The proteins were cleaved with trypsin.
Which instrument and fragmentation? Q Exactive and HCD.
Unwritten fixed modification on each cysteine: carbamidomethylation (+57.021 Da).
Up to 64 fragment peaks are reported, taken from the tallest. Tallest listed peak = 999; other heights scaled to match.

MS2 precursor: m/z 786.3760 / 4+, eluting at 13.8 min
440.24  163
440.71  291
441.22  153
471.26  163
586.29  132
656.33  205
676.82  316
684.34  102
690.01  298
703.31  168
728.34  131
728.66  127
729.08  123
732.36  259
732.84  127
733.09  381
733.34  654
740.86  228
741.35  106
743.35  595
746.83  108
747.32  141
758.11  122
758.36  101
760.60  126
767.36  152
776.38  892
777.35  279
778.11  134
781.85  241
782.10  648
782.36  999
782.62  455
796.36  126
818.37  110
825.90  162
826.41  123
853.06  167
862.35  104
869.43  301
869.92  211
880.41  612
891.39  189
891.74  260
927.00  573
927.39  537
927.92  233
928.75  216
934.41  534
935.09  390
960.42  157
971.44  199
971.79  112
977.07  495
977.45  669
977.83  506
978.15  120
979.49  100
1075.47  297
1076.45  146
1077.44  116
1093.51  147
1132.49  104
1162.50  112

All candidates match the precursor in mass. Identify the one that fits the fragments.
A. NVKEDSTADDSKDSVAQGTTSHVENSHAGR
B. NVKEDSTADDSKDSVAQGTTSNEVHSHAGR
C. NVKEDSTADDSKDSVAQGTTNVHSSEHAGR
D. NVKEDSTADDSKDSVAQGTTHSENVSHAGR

It is C, NVKEDSTADDSKDSVAQGTTNVHSSEHAGR. Count the b and y ions that match: 20 for A, 20 for B, 24 for C and 20 for D.

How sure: near certain, 99%
Assignments: y4 at 440.24 | y8 2+ at 440.71 | b4 at 471.26 | b5 at 586.29 | y6 at 656.33 | y13 2+ at 676.82 | y20 3+ at 690.01 | b13 2+ at 703.31 | y21 3+ at 728.34 | y28 4+ at 733.09 | y28 4+ 13C at 733.34 | y14 2+ at 740.86 | y7 at 743.35 | b14 2+ at 746.83 | b14 2+ 13C at 747.32 | y15-H2O 2+ at 767.36 | y15 2+ at 776.38 | p-H2O 4+ at 781.85 | p-NH3 4+ at 782.10 | b15 2+ at 796.36 | y16 2+ at 825.90 | y25 3+ at 853.06 | y17 2+ at 869.43 | y8 at 880.41 | y26 3+ at 891.39 | y27 3+ at 934.41 | b9 at 960.42 | y9 at 979.49 | b10 at 1075.47 | y10 at 1093.51 | b11 at 1162.50